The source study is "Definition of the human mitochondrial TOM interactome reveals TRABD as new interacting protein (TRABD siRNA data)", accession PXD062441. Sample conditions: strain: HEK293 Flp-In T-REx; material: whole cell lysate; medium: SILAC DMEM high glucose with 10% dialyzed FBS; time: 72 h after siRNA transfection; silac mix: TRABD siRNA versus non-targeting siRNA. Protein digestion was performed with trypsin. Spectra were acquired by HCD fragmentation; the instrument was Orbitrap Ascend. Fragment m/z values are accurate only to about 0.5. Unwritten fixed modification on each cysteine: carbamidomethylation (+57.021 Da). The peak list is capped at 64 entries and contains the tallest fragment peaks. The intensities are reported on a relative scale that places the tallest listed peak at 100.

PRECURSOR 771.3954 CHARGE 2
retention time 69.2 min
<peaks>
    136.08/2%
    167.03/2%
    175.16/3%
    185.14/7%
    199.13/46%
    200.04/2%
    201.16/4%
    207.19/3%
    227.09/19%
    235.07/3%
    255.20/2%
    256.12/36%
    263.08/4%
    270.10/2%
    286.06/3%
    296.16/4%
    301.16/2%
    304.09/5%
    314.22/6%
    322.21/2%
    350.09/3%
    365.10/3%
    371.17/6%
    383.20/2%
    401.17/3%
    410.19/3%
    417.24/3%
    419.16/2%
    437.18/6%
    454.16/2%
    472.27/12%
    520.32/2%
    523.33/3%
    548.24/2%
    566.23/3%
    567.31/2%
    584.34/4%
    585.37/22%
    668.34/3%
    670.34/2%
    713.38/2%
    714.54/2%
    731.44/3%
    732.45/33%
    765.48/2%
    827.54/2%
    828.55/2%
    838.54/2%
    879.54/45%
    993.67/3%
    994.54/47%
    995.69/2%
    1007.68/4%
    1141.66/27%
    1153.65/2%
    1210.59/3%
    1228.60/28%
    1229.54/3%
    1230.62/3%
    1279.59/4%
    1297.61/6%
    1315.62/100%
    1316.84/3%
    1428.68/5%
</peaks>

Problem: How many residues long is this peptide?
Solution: It has 13 residues.

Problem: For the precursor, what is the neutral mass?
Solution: 1540.776 Da, which is the difference m/z − 1.00728 multiplied by 2.

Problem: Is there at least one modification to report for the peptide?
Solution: Yes. To report: a heavy SILAC label on R13.

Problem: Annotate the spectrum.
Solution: y1 at 185.14 | y2 at 256.12 | y3 at 371.17 | y4 at 472.27 | y5 at 585.37 | y6 at 732.45 | y7 at 879.54 | y8 at 994.54 | y9 at 1141.66 | y10 at 1228.60 | y11 at 1315.62 | y12 at 1428.68 | b2 at 227.09 | b3 at 314.22 | b4 at 401.17 | b5 at 548.24 | y1-H2O at 167.03 | y4-H2O at 454.16 | y10-H2O at 1210.59 | y11-H2O at 1297.61 | b3-H2O at 296.16 | b4-H2O at 383.20 | b10-H2O at 1153.65 | a2 at 199.13 | a5 at 520.32 | y8 M+1 at 995.69 | y10 M+1 at 1229.54

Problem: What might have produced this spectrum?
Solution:
#1 LLSSFDFFLTDAR(+10) (0.99)

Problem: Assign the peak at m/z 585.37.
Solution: The signal at m/z 585.37 corresponds to y5, namely the last 5 residues (LTDAR), charge 1+.